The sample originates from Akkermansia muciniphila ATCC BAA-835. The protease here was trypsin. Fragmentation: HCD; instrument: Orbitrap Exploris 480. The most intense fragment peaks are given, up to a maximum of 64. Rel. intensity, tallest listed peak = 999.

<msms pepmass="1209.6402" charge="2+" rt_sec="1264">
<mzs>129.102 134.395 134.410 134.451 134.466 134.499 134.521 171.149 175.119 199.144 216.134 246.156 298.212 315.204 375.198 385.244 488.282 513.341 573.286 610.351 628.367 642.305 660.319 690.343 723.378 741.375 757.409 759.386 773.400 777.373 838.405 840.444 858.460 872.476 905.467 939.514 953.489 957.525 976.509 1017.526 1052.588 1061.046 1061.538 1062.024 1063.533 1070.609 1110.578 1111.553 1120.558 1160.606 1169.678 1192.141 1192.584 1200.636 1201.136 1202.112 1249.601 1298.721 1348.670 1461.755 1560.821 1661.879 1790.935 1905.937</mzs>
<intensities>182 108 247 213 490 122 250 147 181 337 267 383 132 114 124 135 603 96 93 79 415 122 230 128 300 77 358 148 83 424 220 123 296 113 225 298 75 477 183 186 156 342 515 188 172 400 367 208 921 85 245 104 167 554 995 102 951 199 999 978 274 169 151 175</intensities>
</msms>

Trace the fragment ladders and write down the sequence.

Precursor m/z 1209.6402 at 2+ works out to 2417.266 Da neutral mass.

We read the y series from the C-terminus, starting from water plus a proton (19.018):
y1 175.119: +156.101 = R
y2 246.156: +71.037 = A
y3 375.198: +129.042 = E
y4 488.282: +113.084 = L/I
y6 690.343: +202.061 = possibly A + M, or C + V, or D + S (order not shown)
y7 777.373: +87.030 = S
y8 905.467: +128.094 = K
y9 976.509: +71.042 = A
y10 1063.533: +87.024 = S
y11 1120.558: +57.025 = G
y12 1249.601: +129.043 = E
y13 1348.670: +99.069 = V
y14 1461.755: +113.085 = L/I
y15 1560.821: +99.066 = V
y16 1661.879: +101.058 = T
y18 1905.937: +244.058 = possibly D + E (order not shown)
Going from the last y ion to the whole peptide (MH+): 512.34 = an unresolved gap

b ladder (N-terminus first), start = proton (1.007):
b2 199.144: +198.137 = a mass that would fit V + V
b3 298.212: +99.068 = V
b4 385.244: +87.032 = S
b5 513.341: +128.097 = K
b6 628.367: +115.026 = D
b7 757.409: +129.042 = E
b8 858.460: +101.051 = T
b9 957.525: +99.065 = V
b10 1070.609: +113.084 = L/I
b11 1169.678: +99.069 = V
b12 1298.721: +129.043 = E

Reading, N- to C-terminus: {198.137}VSKDETVLVEGSAKS{202.061}LEAR (unresolved stretches are given as masses). Leu and Ile weigh the same, so both are written L.

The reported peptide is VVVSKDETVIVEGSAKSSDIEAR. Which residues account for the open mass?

198.137 = VV (calculated 198.137)
202.061 = SD (calculated 202.059)
Its calculated mass is 2417.265 Da, and the precursor gives 2417.266.

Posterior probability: 99%
Assigned peaks:
ion	m/z
y13	1348.670
p-NH3^2	1201.136
y14	1461.755
y12	1249.601
y11	1120.558
y4	488.282
p-H2O^2	1200.636
b9	957.525
y7	777.373
b6	628.367
b10	1070.609
y2	246.156
y21^2	1110.578
b7	757.409
y20^2	1061.046
b2	199.144
b9-H2O	939.514
b8	858.460
y15	1560.821
int SK	216.134
b11	1169.678
y8	905.467
b12	1298.721
y19^2	1017.526
y9	976.509
y1	175.119
y18	1905.937
y10	1063.533
y16	1661.879
b10-H2O	1052.588
a2	171.149
b4	385.244
b3	298.212
y6	690.343
y3	375.198
b8-H2O	840.444
int VSK	315.204
b5	513.341
b6-H2O	610.351